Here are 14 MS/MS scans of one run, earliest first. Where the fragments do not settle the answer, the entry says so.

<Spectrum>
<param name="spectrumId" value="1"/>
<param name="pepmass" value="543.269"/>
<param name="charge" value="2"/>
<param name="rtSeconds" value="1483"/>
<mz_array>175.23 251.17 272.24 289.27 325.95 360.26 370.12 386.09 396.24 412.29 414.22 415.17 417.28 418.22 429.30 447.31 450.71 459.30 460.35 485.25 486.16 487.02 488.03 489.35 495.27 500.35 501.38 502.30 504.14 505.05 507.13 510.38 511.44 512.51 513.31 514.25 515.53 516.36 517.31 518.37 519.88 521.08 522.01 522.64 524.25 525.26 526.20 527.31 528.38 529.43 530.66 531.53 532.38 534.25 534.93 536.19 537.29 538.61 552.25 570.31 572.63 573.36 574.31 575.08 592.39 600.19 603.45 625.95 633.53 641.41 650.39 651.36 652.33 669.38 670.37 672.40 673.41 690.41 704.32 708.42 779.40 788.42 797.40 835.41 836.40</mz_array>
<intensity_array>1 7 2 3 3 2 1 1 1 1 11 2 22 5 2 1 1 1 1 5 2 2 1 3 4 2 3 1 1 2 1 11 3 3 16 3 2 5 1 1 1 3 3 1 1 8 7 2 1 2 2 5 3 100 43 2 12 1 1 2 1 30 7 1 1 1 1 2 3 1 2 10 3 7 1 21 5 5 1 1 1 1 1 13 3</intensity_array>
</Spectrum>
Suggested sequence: M[+15.9949]TYVGVGANR with an M+2 precursor
Match confidence: firm
Fragment assignments: 289.27 y2, 360.26 y3, 417.28 y4, 516.36 y5, 573.36 y6, 672.40 y7, 835.41 y8, 534.25 parent-NH3++, 418.22 y4 isotope, 517.31 y5 isotope, 574.31 y6 isotope, 673.41 y7 isotope, 836.40 y8 isotope

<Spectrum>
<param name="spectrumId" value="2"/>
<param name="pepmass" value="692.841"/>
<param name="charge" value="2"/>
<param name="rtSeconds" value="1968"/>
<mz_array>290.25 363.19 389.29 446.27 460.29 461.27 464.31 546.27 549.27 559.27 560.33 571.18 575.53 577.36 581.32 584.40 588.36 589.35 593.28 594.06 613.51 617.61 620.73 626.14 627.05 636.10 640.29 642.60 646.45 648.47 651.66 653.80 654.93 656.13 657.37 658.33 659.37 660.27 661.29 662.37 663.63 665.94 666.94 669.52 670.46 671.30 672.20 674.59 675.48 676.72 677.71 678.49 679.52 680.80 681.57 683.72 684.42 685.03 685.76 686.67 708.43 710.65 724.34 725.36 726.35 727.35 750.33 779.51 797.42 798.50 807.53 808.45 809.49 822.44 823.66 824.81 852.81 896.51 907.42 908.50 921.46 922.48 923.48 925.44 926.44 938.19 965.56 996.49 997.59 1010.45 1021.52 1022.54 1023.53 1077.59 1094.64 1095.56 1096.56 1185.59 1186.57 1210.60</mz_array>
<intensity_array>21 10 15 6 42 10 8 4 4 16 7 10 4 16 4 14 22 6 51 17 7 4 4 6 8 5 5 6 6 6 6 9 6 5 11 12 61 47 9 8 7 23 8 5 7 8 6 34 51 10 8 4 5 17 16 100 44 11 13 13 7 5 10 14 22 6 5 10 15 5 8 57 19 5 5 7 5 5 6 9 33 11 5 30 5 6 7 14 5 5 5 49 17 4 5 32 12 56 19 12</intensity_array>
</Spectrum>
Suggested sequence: AQYTLM[+15.9949]AQAVDR with an M+2 precursor
Match confidence: good
Fragment assignments: 290.25 y2, 389.29 y3, 460.29 y4, 588.36 y5, 659.37 y6, 363.19 b3, 464.31 b4, 577.36 b5, 724.34 b6, 446.27 b4-H2O, 559.27 b5-H2O, 549.27 a5, 683.72 parent-NH3++, 461.27 y4 isotope, 589.35 y5 isotope

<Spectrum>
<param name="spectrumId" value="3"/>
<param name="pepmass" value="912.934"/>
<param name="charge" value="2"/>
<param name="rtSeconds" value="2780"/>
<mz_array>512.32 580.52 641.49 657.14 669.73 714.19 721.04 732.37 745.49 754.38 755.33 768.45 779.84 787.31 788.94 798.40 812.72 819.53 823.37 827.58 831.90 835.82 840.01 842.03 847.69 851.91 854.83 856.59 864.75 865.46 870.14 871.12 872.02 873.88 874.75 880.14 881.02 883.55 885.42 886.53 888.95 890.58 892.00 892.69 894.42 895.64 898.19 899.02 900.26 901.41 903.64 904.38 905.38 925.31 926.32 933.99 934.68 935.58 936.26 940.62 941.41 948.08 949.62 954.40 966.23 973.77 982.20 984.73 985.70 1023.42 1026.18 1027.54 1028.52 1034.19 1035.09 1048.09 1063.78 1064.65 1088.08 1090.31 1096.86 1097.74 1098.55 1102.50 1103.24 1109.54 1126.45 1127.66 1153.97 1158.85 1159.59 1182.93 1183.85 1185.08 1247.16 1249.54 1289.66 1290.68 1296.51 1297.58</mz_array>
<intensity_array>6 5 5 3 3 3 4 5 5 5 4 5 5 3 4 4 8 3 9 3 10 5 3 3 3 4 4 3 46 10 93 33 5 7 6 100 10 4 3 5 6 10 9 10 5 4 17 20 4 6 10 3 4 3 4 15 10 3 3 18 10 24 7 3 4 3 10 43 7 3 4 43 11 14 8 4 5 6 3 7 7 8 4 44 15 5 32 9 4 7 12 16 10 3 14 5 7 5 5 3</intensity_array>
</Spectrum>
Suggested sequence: ISM[+15.9949]ADYVSGELEHVTR with an M+2 precursor
Match confidence: speculative
Fragment assignments: 512.32 y4, 641.49 y5, 1027.54 y9, 1126.45 y10, 1289.66 y11, 865.46 b8-H2O, 768.45 a7, 940.62 y8 or b9, 1028.52 y9 isotope, 1290.68 y11 isotope

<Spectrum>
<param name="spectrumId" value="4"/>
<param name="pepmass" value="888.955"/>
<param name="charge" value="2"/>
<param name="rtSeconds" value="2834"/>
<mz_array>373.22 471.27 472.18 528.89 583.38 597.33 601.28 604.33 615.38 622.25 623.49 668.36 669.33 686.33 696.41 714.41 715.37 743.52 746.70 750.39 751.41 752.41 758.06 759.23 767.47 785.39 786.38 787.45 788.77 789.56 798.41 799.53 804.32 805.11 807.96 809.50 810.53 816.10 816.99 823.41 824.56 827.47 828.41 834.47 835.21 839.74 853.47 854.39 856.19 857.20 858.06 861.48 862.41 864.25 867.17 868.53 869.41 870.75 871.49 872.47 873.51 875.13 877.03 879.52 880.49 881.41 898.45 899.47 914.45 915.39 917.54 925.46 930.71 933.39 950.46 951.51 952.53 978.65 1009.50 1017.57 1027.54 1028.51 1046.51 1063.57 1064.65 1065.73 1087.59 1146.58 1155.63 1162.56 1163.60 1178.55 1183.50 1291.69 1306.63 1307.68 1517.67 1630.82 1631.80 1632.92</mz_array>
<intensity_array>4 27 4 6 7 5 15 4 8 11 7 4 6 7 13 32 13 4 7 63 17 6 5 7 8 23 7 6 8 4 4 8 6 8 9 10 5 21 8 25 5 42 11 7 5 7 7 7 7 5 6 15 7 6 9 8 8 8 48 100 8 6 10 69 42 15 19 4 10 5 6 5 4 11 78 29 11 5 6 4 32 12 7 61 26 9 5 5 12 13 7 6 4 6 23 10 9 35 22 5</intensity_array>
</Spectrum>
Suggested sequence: ISGDLEVLAEKC[+47.9847]PNLK
Match confidence: good
Fragment assignments: 471.27 y4, 622.25 y5, 750.39 y6, 879.52 y7, 950.46 y8, 1063.57 y9, 1162.56 y10, 1291.69 y11, 373.22 b4, 615.38 b6, 714.41 b7, 827.47 b8, 898.45 b9, 1027.54 b10, 1155.63 b11, 1306.63 b12, 1517.67 b14, 1630.82 b15, 816.10 b15++, 604.33 y5-H2O, 861.48 y7-H2O, 933.39 y8-NH3, 1046.51 y9-NH3, 823.41 y15-H2O++, 597.33 b6-H2O, 696.41 b7-H2O, 809.50 b8-H2O, 1009.50 b10-H2O, 686.33 a7, 472.18 y4 isotope, 715.37 b7 isotope, 751.41 y6 isotope, 810.53 b8-H2O isotope, 828.41 b8 isotope, 899.47 b9 isotope, 951.51 y8 isotope, 1028.51 b10 isotope, 1064.65 y9 isotope, 1163.60 y10 isotope, 1307.68 b12 isotope, 1631.80 b15 isotope

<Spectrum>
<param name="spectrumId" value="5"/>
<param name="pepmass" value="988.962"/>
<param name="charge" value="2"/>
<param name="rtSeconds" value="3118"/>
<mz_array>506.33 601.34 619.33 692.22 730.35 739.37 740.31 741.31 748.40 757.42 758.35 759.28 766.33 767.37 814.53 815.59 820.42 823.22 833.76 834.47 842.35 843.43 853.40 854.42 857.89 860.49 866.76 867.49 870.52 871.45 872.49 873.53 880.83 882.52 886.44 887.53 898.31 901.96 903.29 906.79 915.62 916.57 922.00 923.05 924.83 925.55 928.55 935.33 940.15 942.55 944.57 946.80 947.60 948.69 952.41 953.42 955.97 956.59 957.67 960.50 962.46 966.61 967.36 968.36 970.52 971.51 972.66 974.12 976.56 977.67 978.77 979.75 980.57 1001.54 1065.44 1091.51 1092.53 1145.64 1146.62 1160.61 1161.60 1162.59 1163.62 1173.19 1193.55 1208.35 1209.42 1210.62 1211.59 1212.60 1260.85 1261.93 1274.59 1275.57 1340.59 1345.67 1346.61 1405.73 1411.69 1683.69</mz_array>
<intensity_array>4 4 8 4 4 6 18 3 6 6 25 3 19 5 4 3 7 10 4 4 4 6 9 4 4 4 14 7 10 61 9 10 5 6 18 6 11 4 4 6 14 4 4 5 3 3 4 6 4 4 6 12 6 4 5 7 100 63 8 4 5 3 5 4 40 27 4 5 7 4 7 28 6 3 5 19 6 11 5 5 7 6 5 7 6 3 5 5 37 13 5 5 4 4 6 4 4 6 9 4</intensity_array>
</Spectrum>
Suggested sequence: no peptide assigned

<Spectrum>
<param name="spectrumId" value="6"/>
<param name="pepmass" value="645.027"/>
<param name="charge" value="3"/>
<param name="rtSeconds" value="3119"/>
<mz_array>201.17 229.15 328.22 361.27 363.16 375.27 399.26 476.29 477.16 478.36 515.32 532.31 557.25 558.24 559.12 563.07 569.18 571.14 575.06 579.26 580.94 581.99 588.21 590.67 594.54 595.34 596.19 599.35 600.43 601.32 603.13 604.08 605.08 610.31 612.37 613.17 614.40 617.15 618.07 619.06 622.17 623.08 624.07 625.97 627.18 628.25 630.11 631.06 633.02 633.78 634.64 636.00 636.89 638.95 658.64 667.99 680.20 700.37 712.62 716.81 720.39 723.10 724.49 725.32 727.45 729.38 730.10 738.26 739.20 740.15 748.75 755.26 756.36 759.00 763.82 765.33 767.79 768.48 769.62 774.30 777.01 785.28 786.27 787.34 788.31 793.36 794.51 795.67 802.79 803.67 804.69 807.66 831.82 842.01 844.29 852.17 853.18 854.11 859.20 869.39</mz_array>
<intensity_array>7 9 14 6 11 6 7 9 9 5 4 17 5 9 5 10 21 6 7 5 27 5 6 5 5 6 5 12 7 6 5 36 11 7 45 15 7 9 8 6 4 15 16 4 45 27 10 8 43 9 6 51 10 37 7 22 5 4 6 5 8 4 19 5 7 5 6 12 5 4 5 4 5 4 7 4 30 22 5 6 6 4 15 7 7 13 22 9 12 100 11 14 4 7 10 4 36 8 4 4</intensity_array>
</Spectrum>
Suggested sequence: DLVASLKPGTQVM[+15.9949]VLSTR with an M+2 precursor
Match confidence: tentative
Runners-up: DLVASLKP[+15.9949]GTQVMVLSTR with an M+2 precursor [speculative]
Fragment assignments for the first candidate: 363.16 y3, 476.29 y4, 802.79 y15++, 229.15 b2, 328.22 b3, 399.26 b4, 599.35 b6, 727.45 b7, 558.24 y5-NH3, 201.17 a2

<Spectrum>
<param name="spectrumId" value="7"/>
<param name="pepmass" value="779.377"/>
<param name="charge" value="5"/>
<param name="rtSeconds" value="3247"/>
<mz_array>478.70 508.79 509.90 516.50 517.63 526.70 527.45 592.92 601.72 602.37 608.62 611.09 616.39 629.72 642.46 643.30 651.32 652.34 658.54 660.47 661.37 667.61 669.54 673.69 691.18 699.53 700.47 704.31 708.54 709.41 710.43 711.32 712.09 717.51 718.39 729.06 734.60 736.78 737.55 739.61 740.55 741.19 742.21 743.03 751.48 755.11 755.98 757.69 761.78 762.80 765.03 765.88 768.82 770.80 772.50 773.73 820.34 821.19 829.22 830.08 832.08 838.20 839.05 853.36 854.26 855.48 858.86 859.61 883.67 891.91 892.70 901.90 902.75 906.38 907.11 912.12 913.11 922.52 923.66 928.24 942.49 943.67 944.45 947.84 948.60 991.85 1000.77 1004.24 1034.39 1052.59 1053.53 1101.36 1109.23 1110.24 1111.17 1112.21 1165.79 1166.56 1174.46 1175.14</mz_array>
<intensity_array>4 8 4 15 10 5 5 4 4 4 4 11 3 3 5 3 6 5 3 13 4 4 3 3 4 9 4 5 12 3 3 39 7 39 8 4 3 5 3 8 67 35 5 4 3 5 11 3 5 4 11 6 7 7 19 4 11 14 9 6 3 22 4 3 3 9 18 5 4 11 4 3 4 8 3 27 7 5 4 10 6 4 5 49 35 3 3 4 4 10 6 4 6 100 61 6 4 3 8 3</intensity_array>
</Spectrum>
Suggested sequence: SPSPTVHASSTPAVNIQPDIAGGWDWHTKPGGFGM[+15.9949]GSK with an M+2 precursor
Match confidence: fair
Fragment assignments: 699.53 y7, 853.36 y9, 820.34 y23+++, 1052.59 b11, 611.09 b13++, 660.47 b14++, 717.51 b15++, 838.20 b17++, 700.47 y7 isotope, 1053.53 b11 isotope

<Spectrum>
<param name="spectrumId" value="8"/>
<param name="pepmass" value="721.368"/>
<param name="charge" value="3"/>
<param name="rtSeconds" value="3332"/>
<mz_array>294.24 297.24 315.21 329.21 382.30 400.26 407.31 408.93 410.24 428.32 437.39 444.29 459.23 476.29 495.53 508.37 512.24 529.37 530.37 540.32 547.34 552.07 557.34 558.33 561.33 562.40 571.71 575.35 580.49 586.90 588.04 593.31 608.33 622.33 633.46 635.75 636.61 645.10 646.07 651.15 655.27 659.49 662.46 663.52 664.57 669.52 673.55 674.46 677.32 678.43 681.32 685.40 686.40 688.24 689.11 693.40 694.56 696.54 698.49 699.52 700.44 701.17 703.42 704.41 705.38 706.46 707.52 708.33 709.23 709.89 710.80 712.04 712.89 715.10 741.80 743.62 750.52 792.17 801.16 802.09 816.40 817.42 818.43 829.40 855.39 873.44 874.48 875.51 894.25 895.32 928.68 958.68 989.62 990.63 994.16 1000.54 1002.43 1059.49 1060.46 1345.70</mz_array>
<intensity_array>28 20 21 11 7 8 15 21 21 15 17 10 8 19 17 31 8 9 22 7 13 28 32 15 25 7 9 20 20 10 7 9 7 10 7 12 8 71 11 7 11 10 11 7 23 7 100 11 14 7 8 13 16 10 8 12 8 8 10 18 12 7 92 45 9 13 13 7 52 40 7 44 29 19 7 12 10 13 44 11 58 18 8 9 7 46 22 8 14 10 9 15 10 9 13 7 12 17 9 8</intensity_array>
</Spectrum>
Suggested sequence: QGHLPTILELGEGPGTGEEAR with an M+1 precursor
Match confidence: firm
Fragment assignments: 561.33 y5, 662.46 y6, 816.40 y8, 408.93 y8++, 873.44 y9, 437.39 y9++, 1002.43 y10, 1059.49 y11, 530.37 y11++, 586.90 y12++, 651.15 y13++, 989.62 b9, 495.53 b9++, 552.07 b10++, 580.49 b11++, 645.10 b12++, 1345.70 b13, 673.55 b13++, 750.52 b15++, 801.16 b16++, 829.40 b17++, 894.25 b18++, 958.68 b19++, 994.16 b20++, 855.39 y9-H2O, 562.40 y5 isotope, 817.42 y8 isotope, 874.48 y9 isotope, 1060.46 y11 isotope

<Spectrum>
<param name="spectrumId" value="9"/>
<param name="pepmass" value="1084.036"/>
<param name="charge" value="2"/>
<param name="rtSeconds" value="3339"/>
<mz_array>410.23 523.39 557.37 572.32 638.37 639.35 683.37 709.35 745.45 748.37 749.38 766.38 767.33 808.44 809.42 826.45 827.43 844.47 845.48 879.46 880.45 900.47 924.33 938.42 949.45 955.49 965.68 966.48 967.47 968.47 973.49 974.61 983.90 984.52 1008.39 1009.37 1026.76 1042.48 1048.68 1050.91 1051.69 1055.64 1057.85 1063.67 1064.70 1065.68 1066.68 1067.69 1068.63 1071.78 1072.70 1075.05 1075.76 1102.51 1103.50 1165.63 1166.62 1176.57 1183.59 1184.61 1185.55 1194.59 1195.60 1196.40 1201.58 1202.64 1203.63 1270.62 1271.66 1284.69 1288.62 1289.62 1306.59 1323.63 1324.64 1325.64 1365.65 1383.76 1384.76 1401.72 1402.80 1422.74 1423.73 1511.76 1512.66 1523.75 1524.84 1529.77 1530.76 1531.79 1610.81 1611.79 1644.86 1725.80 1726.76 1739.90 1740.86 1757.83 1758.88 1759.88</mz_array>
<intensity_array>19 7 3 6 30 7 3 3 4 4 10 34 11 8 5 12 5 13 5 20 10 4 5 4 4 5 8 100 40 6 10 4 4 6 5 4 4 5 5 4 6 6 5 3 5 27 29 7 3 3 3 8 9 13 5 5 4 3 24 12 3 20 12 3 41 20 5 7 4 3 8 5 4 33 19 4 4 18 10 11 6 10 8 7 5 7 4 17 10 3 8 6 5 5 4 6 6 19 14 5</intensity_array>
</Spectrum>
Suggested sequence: VTQLDSTVEEVSLQDINM[+15.9949]K with an M+2 precursor
Match confidence: fair
Runners-up: VTQLDSTVEEVSLQDIN[+0.9840]M[+15.9949]K with an M+1 precursor [speculative]
Fragment assignments for the first candidate: 1063.67 y9, 557.37 b5, 745.45 b7, 844.47 b8, 973.49 b9, 1102.51 b10, 1201.58 b11, 1288.62 b12, 1401.72 b13, 1529.77 b14, 1644.86 b15, 1757.83 b16, 826.45 b8-H2O, 955.49 b9-H2O, 1183.59 b11-H2O, 1270.62 b12-H2O, 1383.76 b13-H2O, 1511.76 b14-H2O, 1739.90 b16-H2O, 845.48 b8 isotope, 974.61 b9 isotope, 1103.50 b10 isotope, 1202.64 b11 isotope, 1289.62 b12 isotope, 1384.76 b13-H2O isotope, 1402.80 b13 isotope, 1530.76 b14 isotope, 1758.88 b16 isotope

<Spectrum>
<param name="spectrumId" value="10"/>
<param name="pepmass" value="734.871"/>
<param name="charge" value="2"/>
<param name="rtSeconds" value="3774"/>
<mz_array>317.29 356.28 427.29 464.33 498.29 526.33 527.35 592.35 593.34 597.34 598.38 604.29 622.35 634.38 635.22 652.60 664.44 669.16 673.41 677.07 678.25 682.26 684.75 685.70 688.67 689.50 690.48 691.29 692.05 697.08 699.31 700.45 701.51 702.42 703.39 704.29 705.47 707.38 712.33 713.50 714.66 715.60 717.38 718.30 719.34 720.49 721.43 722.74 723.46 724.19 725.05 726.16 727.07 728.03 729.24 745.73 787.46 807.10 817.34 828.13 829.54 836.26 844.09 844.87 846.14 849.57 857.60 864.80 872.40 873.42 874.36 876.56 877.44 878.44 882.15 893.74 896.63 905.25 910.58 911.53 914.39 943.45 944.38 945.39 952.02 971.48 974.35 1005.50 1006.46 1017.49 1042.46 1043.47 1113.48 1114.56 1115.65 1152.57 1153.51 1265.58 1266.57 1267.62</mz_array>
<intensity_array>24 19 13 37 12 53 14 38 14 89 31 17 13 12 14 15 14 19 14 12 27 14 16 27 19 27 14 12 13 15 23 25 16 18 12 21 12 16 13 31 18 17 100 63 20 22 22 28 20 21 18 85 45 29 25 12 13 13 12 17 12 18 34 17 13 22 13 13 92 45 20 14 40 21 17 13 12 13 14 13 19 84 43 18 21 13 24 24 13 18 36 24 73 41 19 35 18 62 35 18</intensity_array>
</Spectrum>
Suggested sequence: ELLAVAC[+47.9847]EQFLGK
Match confidence: good
Fragment assignments: 317.29 y3, 464.33 y4, 592.35 y5, 721.43 y6, 872.40 y7, 943.45 y8, 1042.46 y9, 1113.48 y10, 356.28 b3, 427.29 b4, 526.33 b5, 597.34 b6, 877.44 b8, 1005.50 b9, 1152.57 b10, 1265.58 b11, 498.29 a5, 726.16 parent-H2O++, 527.35 b5 isotope, 593.34 y5 isotope, 598.38 b6 isotope, 873.42 y7 isotope, 878.44 b8 isotope, 944.38 y8 isotope, 1006.46 b9 isotope, 1043.47 y9 isotope, 1114.56 y10 isotope, 1153.51 b10 isotope, 1266.57 b11 isotope

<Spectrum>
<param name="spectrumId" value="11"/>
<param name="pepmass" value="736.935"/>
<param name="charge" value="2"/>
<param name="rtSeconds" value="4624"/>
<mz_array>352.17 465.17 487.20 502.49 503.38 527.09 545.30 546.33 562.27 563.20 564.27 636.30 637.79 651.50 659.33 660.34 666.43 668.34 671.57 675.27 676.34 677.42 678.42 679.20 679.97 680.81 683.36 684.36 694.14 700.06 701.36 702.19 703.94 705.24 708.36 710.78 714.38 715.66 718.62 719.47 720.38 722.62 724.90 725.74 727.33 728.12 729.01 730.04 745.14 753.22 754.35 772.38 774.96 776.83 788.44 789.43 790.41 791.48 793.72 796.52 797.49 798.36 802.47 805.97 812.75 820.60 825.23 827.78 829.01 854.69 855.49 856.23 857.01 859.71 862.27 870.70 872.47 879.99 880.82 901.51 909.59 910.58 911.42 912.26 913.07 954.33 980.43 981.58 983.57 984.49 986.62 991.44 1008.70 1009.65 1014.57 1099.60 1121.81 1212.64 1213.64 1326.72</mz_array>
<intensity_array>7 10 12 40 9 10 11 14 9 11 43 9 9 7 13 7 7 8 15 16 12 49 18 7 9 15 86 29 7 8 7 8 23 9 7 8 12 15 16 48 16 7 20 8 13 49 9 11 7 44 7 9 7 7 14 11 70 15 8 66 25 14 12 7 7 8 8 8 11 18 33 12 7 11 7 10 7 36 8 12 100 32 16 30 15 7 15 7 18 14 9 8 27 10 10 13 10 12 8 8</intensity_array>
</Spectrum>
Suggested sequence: DSM[+15.9949]LVLLPVLLNK with an M+2 precursor
Match confidence: good
Runners-up: MLLVLLILAASC[+57.0215]R [speculative]
Fragment assignments for the first candidate: 487.20 y4, 683.36 y6, 796.52 y7, 909.59 y8, 1008.70 y9, 1121.81 y10, 562.27 b5, 675.27 b6, 788.44 b7, 666.43 y6-NH3, 684.36 y6 isotope, 797.49 y7 isotope, 910.58 y8 isotope, 1009.65 y9 isotope

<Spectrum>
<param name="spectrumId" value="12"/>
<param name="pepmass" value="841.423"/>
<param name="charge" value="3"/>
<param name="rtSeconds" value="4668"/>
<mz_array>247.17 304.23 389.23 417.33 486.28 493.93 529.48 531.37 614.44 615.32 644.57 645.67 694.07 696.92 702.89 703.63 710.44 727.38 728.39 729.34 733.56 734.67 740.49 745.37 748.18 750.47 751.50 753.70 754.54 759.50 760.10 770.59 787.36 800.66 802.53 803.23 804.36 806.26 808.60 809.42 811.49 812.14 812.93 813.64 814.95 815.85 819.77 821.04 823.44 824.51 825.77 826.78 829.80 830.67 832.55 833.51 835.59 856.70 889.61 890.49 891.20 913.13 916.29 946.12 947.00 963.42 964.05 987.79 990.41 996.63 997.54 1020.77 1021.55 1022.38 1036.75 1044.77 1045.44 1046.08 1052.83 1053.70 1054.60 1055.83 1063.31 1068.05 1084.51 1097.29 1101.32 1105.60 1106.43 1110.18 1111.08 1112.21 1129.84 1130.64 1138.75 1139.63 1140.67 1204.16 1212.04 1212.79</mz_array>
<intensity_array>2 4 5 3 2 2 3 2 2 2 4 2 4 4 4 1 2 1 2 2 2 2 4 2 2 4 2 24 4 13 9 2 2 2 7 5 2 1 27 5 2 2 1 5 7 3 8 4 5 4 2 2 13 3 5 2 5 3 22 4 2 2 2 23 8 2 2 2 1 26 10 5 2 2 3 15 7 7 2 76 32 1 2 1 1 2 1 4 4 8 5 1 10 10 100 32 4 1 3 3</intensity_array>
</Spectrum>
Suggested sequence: VFGLNTLM[+15.9949]EIVTEAGPGSGEGNRR with an M+2 precursor
Match confidence: good
Fragment assignments: 832.55 y8, 644.57 y13++, 694.07 y14++, 750.47 y15++, 814.95 y16++, 304.23 b3, 417.33 b4, 728.39 b7-NH3, 833.51 y8 isotope

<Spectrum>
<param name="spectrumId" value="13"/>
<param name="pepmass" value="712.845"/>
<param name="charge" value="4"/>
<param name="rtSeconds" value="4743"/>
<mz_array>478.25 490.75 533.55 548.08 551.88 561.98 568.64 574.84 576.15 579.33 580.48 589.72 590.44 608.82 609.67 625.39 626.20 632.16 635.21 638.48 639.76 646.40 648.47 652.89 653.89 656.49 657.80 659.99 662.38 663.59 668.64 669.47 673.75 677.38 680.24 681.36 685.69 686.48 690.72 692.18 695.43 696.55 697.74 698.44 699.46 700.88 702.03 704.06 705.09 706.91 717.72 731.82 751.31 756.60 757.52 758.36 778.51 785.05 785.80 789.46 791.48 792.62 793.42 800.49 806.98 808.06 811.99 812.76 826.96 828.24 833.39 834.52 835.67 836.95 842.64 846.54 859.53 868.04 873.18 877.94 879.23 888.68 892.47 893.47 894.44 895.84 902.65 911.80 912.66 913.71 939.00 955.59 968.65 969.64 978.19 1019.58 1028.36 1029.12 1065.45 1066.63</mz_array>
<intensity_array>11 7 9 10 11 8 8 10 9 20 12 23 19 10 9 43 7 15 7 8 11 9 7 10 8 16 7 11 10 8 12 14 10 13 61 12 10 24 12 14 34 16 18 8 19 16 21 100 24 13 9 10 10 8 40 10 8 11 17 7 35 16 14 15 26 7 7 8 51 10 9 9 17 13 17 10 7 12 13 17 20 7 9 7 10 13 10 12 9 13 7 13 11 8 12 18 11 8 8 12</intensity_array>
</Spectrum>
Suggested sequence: DLEEHIISAGLADM[+15.9949]VAAAETITTDSEK with an M+2 precursor
Match confidence: firm
Fragment assignments: 478.25 y4, 579.33 y5, 680.24 y6, 894.44 y8, 955.59 y19++, 1065.45 b10, 625.39 b12++, 756.60 b14++, 681.36 y6 isotope

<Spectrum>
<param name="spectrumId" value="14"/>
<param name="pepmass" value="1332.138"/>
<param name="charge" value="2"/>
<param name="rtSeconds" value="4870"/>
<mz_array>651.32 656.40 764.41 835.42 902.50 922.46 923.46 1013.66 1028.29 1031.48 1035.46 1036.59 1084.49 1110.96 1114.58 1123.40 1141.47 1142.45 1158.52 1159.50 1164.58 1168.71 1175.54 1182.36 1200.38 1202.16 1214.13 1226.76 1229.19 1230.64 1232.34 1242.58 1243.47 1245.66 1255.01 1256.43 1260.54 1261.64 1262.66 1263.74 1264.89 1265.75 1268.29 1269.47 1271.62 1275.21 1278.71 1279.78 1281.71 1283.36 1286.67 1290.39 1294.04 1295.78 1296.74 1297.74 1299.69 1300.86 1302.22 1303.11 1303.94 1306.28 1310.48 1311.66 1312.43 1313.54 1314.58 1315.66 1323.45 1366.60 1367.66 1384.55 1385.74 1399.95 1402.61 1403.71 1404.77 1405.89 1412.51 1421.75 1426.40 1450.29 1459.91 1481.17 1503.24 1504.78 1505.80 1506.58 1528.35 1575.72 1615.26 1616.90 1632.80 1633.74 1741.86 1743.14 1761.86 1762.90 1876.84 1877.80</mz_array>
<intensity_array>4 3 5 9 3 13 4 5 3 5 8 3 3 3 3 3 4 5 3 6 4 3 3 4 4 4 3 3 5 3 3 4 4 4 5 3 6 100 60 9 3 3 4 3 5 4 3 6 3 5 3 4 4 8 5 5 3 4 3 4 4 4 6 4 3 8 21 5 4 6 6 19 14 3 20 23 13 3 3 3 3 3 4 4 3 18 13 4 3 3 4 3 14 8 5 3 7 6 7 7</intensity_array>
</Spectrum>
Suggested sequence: LSLESEGAN[+0.9840]EGATAAPELSALEEAFR
Match confidence: good
Fragment assignments: 651.32 y5, 764.41 y6, 835.42 y7, 922.46 y8, 1035.46 y9, 1164.58 y10, 1261.64 y11, 1403.71 y13, 1504.78 y14, 1575.72 y15, 1632.80 y16, 1761.86 y17, 1876.84 y18, 902.50 b9, 1031.48 b10, 1159.50 b12, 1260.54 b13, 1402.61 b15, 1741.86 b18, 1141.47 b12-H2O, 1142.45 b12-NH3, 1242.58 b13-H2O, 1313.54 b14-H2O, 1314.58 b14-NH3, 1384.55 b15-H2O, 923.46 y8 isotope, 1036.59 y9 isotope, 1262.66 y11 isotope, 1404.77 y13 isotope, 1505.80 y14 isotope, 1633.74 y16 isotope, 1762.90 y17 isotope, 1877.80 y18 isotope

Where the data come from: Species sampled: Mus musculus. Conditions of this sample: strain: C57BL/6; material: brain cortex. Proteins were subjected to digestion with trypsin. Measured on Orbitrap Fusion Lumos (CID). Fragments were measured at unit resolution, so match them within 0.5 m/z.